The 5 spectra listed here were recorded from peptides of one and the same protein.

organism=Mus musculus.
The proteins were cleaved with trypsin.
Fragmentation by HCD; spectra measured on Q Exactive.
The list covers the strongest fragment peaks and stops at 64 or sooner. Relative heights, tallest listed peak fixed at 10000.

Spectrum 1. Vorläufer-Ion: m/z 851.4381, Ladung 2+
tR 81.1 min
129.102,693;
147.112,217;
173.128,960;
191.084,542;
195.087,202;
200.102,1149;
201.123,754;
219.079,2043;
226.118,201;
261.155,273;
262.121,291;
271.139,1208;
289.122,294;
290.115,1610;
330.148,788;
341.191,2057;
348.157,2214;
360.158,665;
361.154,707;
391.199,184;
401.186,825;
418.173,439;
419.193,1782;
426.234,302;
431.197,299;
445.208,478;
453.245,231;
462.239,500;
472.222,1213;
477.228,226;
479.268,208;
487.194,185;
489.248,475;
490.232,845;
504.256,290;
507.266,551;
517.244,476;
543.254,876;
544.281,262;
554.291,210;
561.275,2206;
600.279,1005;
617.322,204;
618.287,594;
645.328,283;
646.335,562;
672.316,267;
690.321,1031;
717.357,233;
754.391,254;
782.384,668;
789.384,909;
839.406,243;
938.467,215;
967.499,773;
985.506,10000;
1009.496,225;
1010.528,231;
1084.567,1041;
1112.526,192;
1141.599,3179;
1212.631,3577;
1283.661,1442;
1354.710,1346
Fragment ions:
147.11,y1 +K
341.19,y3 +HG
504.26,y4 +Y
690.32,y6 +EG
789.38,y7 +V
985.51,y9 +PV
1084.57,y10 +V
1212.63,y12 +AG
1283.66,y13 +A
1354.71,y14 +A
201.12,b2 +SI
348.16,b3 +M[Oxidation]
419.19,b4 +A
490.23,b5 +A
561.28,b6 +A
618.29,b7 +G
717.36,b8 +V
1141.60,b12
129.10,y1-H2O
672.32,y6-H2O
967.50,y9-H2O
330.15,b3-H2O
401.19,b4-H2O
426.23,b5-CH4SO
472.22,b5-H2O
543.25,b6-H2O
554.29,b7-CH4SO
600.28,b7-H2O
173.13,a2
391.20,a4
462.24,a5
191.08,internal M[Oxidation]A-CO
195.09,internal HG
200.10,internal AAG
219.08,internal M[Oxidation]A
271.14,internal AAAG
290.12,internal M[Oxidation]AA
361.15,internal M[Oxidation]AAA
487.19,internal EGYH
Peptide: SIM[Oxidation]AAAGVPVVEGYHGK
Conf.: 99%

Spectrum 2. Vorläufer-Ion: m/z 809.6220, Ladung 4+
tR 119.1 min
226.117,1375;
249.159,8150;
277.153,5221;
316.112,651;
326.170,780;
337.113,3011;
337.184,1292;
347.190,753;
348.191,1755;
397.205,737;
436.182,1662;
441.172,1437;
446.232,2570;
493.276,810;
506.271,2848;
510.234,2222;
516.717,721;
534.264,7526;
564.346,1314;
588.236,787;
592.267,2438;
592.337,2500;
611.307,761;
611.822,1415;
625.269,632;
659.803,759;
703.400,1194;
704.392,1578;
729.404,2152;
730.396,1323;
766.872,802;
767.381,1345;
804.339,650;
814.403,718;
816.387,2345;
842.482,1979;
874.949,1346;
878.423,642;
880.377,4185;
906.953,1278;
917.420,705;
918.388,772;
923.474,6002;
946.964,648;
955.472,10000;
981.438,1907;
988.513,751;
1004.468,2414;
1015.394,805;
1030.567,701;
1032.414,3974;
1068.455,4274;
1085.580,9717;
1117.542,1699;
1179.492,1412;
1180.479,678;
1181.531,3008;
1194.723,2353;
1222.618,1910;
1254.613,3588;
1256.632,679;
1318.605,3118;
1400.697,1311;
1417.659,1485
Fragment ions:
510.23,y4
625.27,y5 +D
880.38,y8 +PSA
981.44,y9 +T
1068.46,y10 +S
1181.53,y11 +L
1318.61,y12 +H
659.80,y12^2
1417.66,y13 +V
814.40,y15^2 +PL
878.42,y17^2 +AG
906.95,y18^2 +G
955.47,y19^2 +P
277.15,b2 +IY
348.19,b3 +A
592.27,b5 +ED
804.34,b7 +PD
918.39,b8 +N
1032.41,b9 +N
1179.49,b10 +F
446.23,y4-CH4SO
816.39,y8-CH4SO
1004.47,y10-CH4SO
1117.54,y11-CH4SO
874.95,y18-CH4SO^2
923.47,y19-CH4SO^2
946.96,y19-NH3^2
1015.39,b9-NH3
249.16,a2
226.12,internal PGA
316.11,internal AED
441.17,internal PDNN
493.28,internal PGAGPL
588.24,internal PDNNF
Peptide: IYAEDPDNNFM[Oxidation]PGAGPLVHLSTPSADM[Oxidation]STR
Conf.: 99%

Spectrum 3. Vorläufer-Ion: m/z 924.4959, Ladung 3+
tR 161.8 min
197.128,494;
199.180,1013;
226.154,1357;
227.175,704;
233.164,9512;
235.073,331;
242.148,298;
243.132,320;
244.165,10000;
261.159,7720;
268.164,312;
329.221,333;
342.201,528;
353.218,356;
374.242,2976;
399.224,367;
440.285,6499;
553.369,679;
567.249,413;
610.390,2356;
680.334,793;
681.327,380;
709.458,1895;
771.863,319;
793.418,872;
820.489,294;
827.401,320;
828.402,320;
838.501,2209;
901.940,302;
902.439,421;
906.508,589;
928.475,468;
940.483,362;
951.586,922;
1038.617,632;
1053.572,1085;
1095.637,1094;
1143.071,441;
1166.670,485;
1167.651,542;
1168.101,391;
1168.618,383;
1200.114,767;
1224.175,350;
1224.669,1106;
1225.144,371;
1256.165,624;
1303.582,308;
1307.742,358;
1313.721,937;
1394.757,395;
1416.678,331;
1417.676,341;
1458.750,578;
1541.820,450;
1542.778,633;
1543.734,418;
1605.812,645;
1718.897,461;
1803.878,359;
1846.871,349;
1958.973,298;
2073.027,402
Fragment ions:
244.17,y2 +PK
440.29,y4 +PV
553.37,y5 +I
610.39,y6 +G
709.46,y7 +V
838.50,y8 +E
951.59,y9 +I
1038.62,y10 +S
1095.64,y11 +G
1224.67,y12 +E
1458.75,y14 +SM[Oxidation]
1605.81,y15 +F
1718.90,y16 +L
928.48,y17^2 +H
1143.07,y21^2
1256.17,y23^2 +LL
261.16,b2 +FI
374.24,b3 +L
1053.57,b9
1313.72,b11 +LF
226.15,y2-H2O
820.49,y8-H2O
1541.82,y15-CH4SO
901.94,b16-H2O^2
902.44,b16-NH3^2
233.16,a2
197.13,internal PV
199.18,internal IL-CO
227.18,internal IL
235.07,internal SM[Oxidation]
243.13,internal IE
268.16,internal GIP
342.20,internal LLD
399.22,internal IEVG
Peptide: FILLDNTVHLFSM[Oxidation]EGSIEVGIPVPK
Conf.: 99%

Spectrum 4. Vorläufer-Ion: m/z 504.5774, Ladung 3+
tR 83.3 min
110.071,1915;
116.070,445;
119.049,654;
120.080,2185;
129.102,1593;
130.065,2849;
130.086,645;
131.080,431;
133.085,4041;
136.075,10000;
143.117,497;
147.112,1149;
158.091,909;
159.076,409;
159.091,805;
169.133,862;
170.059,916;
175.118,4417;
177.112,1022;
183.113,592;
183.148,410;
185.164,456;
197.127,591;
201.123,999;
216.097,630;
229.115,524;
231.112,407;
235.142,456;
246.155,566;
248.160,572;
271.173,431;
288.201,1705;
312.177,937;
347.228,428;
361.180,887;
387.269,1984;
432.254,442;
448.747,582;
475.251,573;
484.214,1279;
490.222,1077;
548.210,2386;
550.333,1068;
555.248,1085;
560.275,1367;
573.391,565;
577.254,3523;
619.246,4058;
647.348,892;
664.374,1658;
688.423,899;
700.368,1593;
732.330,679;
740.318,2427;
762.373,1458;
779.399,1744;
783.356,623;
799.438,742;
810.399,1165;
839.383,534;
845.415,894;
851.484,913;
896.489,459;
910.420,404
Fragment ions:
175.12,y1 +R
361.18,y3 +AD
490.22,y4 +E
577.25,y5 +S
740.32,y6 +Y
839.38,y7 +V
910.42,y8 +A
158.09,y1-NH3
136.08,Y immonium
Peptide: MGVQSVAVYSEADR
Conf.: 99%
Looks chimeric with: RM[Oxidation]EDALDNYVIR (3+, m/z 504.25): y2 288.20, y3 387.27, b4 548.21, y4 550.33, b5 619.25, y5 664.37, b6 732.33, y6 779.40

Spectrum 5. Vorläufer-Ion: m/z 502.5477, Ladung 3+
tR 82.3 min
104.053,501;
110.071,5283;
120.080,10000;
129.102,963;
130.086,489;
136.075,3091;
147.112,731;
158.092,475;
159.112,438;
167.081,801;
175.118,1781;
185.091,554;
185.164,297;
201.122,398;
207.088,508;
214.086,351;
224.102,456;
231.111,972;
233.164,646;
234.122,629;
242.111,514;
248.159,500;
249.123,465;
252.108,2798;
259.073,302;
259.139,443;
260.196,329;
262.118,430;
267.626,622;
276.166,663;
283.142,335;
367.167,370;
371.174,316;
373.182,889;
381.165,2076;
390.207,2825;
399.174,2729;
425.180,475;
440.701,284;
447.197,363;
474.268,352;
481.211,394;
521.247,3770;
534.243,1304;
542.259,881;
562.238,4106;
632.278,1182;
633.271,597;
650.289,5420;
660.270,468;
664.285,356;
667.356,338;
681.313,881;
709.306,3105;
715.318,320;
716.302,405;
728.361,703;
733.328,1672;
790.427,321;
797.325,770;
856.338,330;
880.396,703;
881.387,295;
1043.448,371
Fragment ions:
175.12,y1 +R
276.17,y2 +T
390.21,y3 +N
521.25,y4 +M
650.29,y5 +E
797.33,y6 +M[Oxidation]
252.11,b2 +HN
399.17,b3 +F
562.24,b4 +Y
709.31,b5 +F
856.34,b6 +M[Oxidation]
158.09,y1-NH3
259.14,y2-NH3
373.18,y3-NH3
632.28,y5-H2O
733.33,y6-CH4SO
880.40,y7-CH4SO
381.17,b3-H2O
534.24,a4
681.31,a5
481.21,parent-CH4SO^3
234.12,internal NF-CO
262.12,internal NF
425.18,internal NFY
104.05,M immonium
110.07,H immonium
120.08,F immonium
136.08,Y immonium
Peptide: HNFYFM[Oxidation]EMNTR
Conf.: 99%

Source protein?
Methylcrotonoyl-CoA carboxylase subunit alpha, mitochondrial (Mccc1, Q99MR8).

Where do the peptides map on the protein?
MGVQSVAVYSEADR (67-80), SIMAAAGVPVVEGYHGK (164-180), HNFYFMEMNTR (325-335), IYAEDPDNNFMPGAGPLVHLSTPSADMSTR (382-411), FILLDNTVHLFSMEGSIEVGIPVPK (607-631).

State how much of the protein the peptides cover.
14%, that is 97 of 717 residues.